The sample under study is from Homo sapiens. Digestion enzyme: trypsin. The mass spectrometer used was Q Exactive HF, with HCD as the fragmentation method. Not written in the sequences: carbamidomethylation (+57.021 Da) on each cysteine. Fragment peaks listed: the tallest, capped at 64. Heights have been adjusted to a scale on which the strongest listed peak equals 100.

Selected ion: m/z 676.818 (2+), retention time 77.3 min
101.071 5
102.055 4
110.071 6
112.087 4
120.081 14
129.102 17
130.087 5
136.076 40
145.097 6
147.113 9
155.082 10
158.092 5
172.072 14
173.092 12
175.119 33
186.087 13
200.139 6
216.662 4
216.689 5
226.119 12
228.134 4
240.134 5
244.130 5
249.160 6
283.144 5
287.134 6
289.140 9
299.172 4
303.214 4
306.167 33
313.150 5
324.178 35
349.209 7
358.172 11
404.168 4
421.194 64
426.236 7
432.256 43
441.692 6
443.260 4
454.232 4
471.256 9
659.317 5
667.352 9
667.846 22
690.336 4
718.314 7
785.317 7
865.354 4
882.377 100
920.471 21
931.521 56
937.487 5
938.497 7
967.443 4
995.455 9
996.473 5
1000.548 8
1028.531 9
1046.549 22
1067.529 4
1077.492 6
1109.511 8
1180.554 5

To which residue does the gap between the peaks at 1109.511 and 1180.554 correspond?
The separation is 71.043, consistent with alanine (A) at residue mass 71.037.

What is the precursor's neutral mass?
The expression (m/z − 1.00728) × 2 evaluates to 1351.621 Da.

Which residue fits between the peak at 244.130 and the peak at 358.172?
The two peaks differ by 114.042; this matches asparagine (N), residue mass 114.043.

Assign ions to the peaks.
112.087 [immonium R-NH3] | 136.076 [immonium Y] | 145.097 [a2] | 155.082 [b2-H2O] | 158.092 [y1-NH3] | 173.092 [b2] | 175.119 [y1] | 186.087 [internal AN] | 200.139 [internal NL-CO] | 226.119 [b3-H2O] | 228.134 [internal NL] | 244.130 [b3] | 287.134 [internal TAN] | 299.172 [internal ANL] | 358.172 [b4] | 441.692 [y7 2+] | 443.260 [a5] | 454.232 [b5-NH3] | 471.256 [b5] | 785.317 [y6] | 865.354 [y7-NH3] | 882.377 [y7] | 995.455 [y8] | 1109.511 [y9] | 1180.554 [y10]

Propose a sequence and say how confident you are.
ATANLPSYNMDR 0.99

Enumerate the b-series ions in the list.
b2, b3, b4 and b5.

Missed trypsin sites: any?
Count: 0.

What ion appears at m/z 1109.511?
m/z 1109.511 corresponds to y9, i.e. the last 9 residues (NLPSYNMDR), charge 1+.

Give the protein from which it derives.
Ubiquitin-associated domain-containing protein 1 (UBAC1, Q9BSL1), residues 127 to 138.